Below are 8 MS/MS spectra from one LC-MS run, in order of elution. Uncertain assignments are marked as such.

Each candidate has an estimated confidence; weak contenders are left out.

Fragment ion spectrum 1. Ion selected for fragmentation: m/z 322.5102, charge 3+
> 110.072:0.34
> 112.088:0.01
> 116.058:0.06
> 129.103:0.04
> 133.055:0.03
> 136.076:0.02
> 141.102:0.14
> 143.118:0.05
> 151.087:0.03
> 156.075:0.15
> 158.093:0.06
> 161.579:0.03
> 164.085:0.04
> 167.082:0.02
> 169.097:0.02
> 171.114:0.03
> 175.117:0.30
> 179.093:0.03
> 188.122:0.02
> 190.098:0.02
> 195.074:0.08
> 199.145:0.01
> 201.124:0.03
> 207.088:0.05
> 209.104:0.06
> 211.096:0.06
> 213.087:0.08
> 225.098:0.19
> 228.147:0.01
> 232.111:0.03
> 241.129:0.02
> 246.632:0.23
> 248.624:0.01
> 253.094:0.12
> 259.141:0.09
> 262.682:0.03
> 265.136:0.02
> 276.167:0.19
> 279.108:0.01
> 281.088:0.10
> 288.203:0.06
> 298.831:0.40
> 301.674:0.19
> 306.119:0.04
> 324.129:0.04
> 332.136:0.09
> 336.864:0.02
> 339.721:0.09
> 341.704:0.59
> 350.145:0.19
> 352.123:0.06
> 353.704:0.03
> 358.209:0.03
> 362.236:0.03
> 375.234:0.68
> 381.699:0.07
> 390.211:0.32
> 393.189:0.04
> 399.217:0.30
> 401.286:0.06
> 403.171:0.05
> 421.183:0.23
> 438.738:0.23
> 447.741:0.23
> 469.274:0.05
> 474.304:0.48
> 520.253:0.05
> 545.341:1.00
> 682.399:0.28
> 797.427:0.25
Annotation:
- 110.07: Imm-H
- 112.09: Imm-R-NH3
- 141.10: a2
- 143.12: int AV-CO
- 151.09: b2-H2O
- 158.09: y1-NH3
- 169.10: b2
- 171.11: int AV
- 175.12: y1
- 188.12: y3++
- 199.15: int VV
- 201.12: int VT
- 209.10: int HA
- 211.10: b4++
- 213.09: int PN(+0.98)
- 225.10: int N(+0.98)H-CO
- 253.09: int N(+0.98)H
- 259.14: y2-NH3
- 276.17: y2
- 298.83: y8+++
- 324.13: int N(+0.98)HA
- 341.70: y6++
- 350.15: int PN(+0.98)H
- 358.21: y3-NH3
- 375.23: y3
- 390.21: y7-H2O++
- 393.19: a4
- 399.22: y7++
- 403.17: b4-H2O
- 421.18: b4
- 438.74: y8-H2O++
- 447.74: y8++
- 474.30: y4
- 520.25: int PN(+0.98)HAV
- 545.34: y5
- 682.40: y6
- 797.43: y7
Top hit: APN(+0.98)HAVVTR (0.99)
Species: Homo sapiens

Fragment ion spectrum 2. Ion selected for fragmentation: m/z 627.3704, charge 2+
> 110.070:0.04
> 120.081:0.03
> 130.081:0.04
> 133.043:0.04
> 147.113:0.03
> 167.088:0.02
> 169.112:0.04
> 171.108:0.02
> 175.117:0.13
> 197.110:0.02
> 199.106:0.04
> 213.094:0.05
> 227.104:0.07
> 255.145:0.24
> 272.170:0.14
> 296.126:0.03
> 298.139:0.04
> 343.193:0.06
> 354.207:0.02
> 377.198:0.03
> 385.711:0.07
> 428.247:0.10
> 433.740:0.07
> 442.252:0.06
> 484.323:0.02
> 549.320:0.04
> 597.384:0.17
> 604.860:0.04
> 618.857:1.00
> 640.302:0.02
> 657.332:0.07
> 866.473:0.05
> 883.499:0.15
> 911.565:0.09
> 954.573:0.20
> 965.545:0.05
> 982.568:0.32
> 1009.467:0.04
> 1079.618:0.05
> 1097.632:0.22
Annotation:
- 175.12: y1
- 255.15: y2-NH3
- 272.17: y2
- 377.20: b6-NH3++
- 385.71: b6++
- 428.25: int K(+57.02)EL
- 433.74: b7-NH3++
- 442.25: b7++
- 484.32: y4
- 549.32: y9++
- 618.86: precursor-NH3++
- 640.30: b5-NH3
- 657.33: b5
- 866.47: b7-NH3
- 883.50: b7
- 911.57: y7
- 954.57: a8
- 965.55: b8-NH3
- 982.57: b8
- 1079.62: b9
- 1097.63: y9
Top hit: RGEK(+57.02)ELLVPR (0.60); alternatively RGEKE(+57.02)LLVPR (0.15)
The site of the modification is ambiguous.

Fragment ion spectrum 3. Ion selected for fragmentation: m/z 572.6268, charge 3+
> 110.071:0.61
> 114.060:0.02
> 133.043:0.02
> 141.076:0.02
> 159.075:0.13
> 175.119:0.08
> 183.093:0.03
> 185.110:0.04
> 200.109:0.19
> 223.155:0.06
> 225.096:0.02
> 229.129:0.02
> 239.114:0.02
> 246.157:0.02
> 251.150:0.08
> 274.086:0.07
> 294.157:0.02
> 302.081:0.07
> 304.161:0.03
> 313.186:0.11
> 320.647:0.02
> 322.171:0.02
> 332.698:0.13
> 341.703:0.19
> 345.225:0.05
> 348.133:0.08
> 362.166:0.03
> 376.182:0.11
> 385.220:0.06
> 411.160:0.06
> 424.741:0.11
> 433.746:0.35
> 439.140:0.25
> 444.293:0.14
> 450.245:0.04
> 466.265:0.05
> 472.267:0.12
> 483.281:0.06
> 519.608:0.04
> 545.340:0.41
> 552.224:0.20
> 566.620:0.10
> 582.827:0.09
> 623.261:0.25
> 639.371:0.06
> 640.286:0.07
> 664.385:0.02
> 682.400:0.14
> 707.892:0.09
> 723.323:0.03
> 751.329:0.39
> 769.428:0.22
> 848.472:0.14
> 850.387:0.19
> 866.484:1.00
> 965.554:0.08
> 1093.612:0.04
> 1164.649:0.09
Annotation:
- 110.07: Imm-H
- 133.04: Imm-C(cam)
- 175.12: y1
- 223.16: int HL-CO
- 225.10: int SH
- 229.13: y2-NH3
- 239.11: int HT
- 246.16: y2
- 251.15: int HL
- 274.09: a2
- 302.08: b2
- 313.19: int LAQ
- 332.70: y6-H2O++
- 341.70: y6++
- 345.23: y3
- 385.22: y7++
- 424.74: y8-H2O++
- 433.75: y8++
- 439.14: b3
- 444.29: y4
- 450.25: int HLAQ
- 472.27: y13+++
- 483.28: y9++
- 545.34: y5
- 552.22: b4
- 566.62: precursor-H2O+++
- 582.83: y11++
- 623.26: b5
- 639.37: y12++
- 664.39: y6-H2O
- 682.40: y6
- 769.43: y7
- 848.47: y8-H2O
- 850.39: b7
- 866.48: y8
- 965.55: y9
- 1093.61: y10
- 1164.65: y11
Top hit: (+26.02)-DC(+57.02)HLAQVPSHTVVAR (0.90)
Species: Homo sapiens

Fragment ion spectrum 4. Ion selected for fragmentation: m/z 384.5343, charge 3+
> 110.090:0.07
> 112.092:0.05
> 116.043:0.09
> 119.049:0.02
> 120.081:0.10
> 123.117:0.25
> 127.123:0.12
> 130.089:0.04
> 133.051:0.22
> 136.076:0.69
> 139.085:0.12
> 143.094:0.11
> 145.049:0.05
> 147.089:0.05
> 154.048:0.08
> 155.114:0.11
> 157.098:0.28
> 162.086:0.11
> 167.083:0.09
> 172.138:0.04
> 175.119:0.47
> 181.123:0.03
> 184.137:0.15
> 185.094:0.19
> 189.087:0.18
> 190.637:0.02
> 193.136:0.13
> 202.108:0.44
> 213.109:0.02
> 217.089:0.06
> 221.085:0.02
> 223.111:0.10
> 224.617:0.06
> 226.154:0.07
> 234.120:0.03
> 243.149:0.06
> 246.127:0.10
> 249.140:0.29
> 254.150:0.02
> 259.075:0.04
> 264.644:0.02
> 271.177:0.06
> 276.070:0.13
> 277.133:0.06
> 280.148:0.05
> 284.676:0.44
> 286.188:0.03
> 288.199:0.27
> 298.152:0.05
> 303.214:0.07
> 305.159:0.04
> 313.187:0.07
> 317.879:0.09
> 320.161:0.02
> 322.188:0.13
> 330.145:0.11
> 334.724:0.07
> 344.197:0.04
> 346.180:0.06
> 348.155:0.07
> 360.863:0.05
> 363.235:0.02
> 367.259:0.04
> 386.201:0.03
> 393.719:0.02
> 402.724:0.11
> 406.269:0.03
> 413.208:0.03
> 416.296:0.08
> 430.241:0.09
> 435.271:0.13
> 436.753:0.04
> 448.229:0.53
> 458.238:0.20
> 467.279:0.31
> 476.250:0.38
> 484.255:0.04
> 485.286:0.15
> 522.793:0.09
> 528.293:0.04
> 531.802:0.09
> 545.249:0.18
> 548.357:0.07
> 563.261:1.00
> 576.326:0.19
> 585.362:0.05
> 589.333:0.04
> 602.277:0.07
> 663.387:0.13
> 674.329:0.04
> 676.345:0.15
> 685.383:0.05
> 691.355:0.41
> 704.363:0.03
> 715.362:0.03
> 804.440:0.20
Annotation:
- 127.12: a1
- 136.08: Imm-Y
- 157.10: b3++
- 175.12: y1
- 224.62: y3++
- 226.15: b2
- 271.18: y2-NH3
- 288.20: y2
- 313.19: b3
- 448.23: y3
- 458.24: b4-H2O
- 476.25: b4
- 545.25: y4-H2O
- 563.26: y4
- 589.33: b5
- 676.35: y5
- 704.36: b6
Top hit: (+26.02)-KASYLDC(+57.02)IR (0.75)

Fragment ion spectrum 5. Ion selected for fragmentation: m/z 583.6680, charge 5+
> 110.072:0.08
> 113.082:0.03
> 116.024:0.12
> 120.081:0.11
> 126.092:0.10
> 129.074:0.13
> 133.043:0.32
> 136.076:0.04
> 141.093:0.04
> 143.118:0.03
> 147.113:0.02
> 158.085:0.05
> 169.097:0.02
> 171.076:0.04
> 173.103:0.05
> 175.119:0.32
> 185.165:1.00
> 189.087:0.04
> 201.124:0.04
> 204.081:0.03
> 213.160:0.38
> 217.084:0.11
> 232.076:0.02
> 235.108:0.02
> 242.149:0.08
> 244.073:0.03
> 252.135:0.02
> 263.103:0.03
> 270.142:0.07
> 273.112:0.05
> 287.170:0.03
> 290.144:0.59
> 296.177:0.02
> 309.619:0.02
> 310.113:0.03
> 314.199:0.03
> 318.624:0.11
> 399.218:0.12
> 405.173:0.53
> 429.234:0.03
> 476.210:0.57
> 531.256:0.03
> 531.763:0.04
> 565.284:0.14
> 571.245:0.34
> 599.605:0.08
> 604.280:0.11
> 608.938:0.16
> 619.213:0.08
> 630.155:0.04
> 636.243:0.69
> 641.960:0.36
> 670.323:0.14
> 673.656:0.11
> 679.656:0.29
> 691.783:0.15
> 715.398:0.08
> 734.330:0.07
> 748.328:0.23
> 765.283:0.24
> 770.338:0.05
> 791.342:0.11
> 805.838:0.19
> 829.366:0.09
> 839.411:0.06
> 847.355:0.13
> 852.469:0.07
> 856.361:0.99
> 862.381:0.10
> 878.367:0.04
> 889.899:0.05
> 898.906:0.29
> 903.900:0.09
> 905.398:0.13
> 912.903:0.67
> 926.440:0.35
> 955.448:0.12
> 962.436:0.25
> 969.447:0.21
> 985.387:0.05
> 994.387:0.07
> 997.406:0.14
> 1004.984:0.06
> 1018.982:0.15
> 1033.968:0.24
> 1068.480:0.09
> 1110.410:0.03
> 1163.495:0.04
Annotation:
- 110.07: Imm-H
- 133.04: Imm-C(cam)
- 175.12: y1
- 185.17: a2
- 189.09: int TD-CO
- 201.12: int VT
- 204.08: int C(+57.02)A-CO
- 213.16: b2
- 217.08: int TD
- 232.08: int C(+57.02)A
- 287.17: int TK(+57.02)
- 290.14: y2
- 309.62: y5-H2O++
- 310.11: y5-NH3++
- 318.62: y5++
- 405.17: y3
- 429.23: b4
- 476.21: y4
- 619.21: y5-NH3
- 636.24: y5
- 641.96: b16+++
- 679.66: b17+++
- 765.28: y6
- 829.37: y20+++
- 878.37: y7
- 962.44: b16++
- 985.39: y16-H2O++
- 994.39: y16++
- 1018.98: b17++
- 1163.50: y10
Top hit: LVTDLTK(+57.02)VHTEC(+57.02)C(+57.02)HGDLLEC(+57.02)ADDR (0.50); alternatively LVTDLTKVHTEC(+57.02)C(+57.02)H(+57.02)GDLLEC(+57.02)ADDR (0.10); alternatively LVTDLTKVH(+57.02)TEC(+57.02)C(+57.02)HGDLLEC(+57.02)ADDR (0.10)
The site of the modification is ambiguous.

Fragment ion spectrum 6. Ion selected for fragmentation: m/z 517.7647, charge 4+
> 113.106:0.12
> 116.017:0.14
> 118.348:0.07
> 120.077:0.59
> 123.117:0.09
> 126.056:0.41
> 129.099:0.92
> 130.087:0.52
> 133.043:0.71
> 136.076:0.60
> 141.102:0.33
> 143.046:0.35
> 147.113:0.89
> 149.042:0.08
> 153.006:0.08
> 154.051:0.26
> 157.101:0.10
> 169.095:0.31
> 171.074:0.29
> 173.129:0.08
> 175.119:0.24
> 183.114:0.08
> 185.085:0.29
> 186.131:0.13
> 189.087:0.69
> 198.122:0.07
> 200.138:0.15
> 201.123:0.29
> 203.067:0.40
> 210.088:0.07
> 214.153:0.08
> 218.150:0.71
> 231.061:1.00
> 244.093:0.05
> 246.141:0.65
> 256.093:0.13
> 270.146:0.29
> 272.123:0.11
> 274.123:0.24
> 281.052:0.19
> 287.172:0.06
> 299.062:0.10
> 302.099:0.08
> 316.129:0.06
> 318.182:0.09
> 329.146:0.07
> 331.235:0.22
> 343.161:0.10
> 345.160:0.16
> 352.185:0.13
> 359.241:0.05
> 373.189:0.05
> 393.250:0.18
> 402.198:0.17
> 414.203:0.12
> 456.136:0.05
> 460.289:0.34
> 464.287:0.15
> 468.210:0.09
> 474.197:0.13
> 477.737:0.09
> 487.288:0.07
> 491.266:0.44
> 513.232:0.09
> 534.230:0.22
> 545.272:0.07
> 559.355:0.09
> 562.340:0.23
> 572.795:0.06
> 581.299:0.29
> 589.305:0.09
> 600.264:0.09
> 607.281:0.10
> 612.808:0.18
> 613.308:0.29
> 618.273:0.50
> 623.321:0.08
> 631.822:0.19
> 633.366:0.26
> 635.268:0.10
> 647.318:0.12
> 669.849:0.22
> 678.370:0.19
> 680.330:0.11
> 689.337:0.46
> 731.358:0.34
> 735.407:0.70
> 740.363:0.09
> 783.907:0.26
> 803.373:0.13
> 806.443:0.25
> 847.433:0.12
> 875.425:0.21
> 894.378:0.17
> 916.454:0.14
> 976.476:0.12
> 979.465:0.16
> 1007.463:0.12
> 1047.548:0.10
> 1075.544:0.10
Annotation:
- 130.09: y1-NH3
- 133.04: Imm-C(cam)
- 147.11: y1
- 200.14: y2-H2O
- 201.12: y2-NH3
- 218.15: y2
- 256.09: b2-H2O
- 331.24: y3
- 345.16: int C(+57.02)LA
- 373.19: int VC(+57.02)L
- 491.27: y4
- 534.23: int FRDD
- 600.26: b5-H2O
- 612.81: y10++
- 618.27: b5
- 631.82: b10++
- 680.33: b11-H2O++
- 689.34: b11++
- 731.36: b6
Top hit: (+57.02)-SETKDLLFRDDTVC(+57.02)LAK (0.70)

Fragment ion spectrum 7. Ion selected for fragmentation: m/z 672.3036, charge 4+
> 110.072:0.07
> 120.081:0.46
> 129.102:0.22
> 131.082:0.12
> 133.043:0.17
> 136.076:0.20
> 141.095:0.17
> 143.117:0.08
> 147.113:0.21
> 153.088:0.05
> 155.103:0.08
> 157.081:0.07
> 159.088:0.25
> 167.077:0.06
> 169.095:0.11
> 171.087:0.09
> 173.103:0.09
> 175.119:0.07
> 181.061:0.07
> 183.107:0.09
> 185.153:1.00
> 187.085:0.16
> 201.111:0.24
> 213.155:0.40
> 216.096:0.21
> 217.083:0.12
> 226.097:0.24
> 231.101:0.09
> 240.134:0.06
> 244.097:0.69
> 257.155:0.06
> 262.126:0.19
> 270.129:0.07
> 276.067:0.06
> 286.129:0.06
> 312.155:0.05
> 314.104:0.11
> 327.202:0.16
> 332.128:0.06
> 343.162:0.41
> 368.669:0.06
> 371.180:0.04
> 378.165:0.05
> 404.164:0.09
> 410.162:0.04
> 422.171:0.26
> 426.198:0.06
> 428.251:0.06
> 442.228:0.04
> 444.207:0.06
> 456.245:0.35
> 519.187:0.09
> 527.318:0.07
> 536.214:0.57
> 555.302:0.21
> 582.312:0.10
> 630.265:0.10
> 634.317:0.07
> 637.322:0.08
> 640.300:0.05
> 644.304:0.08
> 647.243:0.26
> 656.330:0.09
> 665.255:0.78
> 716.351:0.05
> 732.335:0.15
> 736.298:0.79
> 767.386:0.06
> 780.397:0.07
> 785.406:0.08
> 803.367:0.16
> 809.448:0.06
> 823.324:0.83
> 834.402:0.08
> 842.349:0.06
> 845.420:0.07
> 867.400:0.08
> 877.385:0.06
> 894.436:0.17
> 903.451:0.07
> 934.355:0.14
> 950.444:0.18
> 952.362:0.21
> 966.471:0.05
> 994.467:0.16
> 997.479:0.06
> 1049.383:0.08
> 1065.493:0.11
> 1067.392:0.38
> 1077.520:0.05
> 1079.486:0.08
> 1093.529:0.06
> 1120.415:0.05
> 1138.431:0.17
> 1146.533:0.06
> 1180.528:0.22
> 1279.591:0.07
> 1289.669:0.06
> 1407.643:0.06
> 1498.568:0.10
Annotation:
- 120.08: Imm-F
- 129.10: y1-H2O
- 133.04: Imm-C(cam)
- 147.11: y1
- 217.08: int ES
- 327.20: b3
- 343.16: int VNE
- 378.17: int TEF
- 404.16: y3-H2O
- 422.17: y3
- 428.25: a4
- 442.23: int VNEV
- 444.21: int NEVT
- 456.25: b4
- 519.19: y4-NH3
- 536.21: y4
- 647.24: y5-H2O
- 665.26: y5
- 716.35: b12-H2O++
- 736.30: y6
- 767.39: b7-H2O
- 785.41: b7
- 823.32: y7
- 842.35: y14++
- 934.36: y8-H2O
- 952.36: y8
- 1049.38: y9-H2O
- 1067.39: y9
- 1120.42: y10-H2O
- 1138.43: y10
- 1289.67: b11
- 1498.57: y13
Top hit: LVNEVTEFAK(+57.02)TC(+57.02)VADESAENC(+57.02)DK (0.90)
Species: Homo sapiens

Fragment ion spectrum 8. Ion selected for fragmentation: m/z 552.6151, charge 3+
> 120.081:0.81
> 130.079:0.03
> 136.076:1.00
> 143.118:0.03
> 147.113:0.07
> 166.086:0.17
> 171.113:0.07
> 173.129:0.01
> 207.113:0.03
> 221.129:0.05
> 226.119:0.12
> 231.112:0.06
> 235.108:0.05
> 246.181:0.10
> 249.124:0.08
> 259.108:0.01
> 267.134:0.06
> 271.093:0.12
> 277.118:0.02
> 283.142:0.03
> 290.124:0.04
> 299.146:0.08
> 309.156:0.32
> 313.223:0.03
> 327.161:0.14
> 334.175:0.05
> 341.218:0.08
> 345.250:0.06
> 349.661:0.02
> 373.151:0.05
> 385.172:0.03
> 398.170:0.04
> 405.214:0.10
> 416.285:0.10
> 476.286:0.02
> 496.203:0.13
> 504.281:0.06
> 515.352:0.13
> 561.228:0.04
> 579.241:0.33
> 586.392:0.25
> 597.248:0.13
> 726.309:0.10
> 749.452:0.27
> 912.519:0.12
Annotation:
- 120.08: Imm-F
- 136.08: Imm-Y
- 143.12: int AV-CO
- 147.11: y1
- 171.11: int AV
- 173.13: y3++
- 207.11: int YA-CO
- 221.13: int TF-CO
- 226.12: int PQ
- 231.11: int TF-H2O
- 235.11: int YA
- 246.18: y2
- 249.12: int TF
- 271.09: b2
- 334.18: int YAV
- 341.22: int AVAV
- 345.25: y3
- 398.17: int YYA
- 405.21: int YAVA
- 416.29: y4
- 496.20: b4
- 515.35: y5
- 579.24: b5-H2O
- 586.39: y6
- 597.25: b5
- 726.31: b6-H2O
- 749.45: y7
- 912.52: y8
Top hit: (+26.02)-EDPQTFYYAVAVVK (0.90)
Species: Homo sapiens

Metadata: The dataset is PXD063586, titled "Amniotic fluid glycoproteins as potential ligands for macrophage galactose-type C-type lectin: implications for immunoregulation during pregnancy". The analysed material came from Homo sapiens. The study tests whether human amniotic fluid glycoproteins bind the macrophage galactose-type C-type lectin (MGL, CLEC10A), a possible immunoregulatory route during pregnancy. Amniotic fluid proteins were isolated by MGL pull-down and by the GalNAc-binding lectins WFL and VVL, and identified by LC-MS/MS. MGL-isolated proteins were also separated by gel into fractions. Sample conditions: material: amniotic fluid. Enzyme used for proteolysis: trypsin. Run on Orbitrap Exploris 480.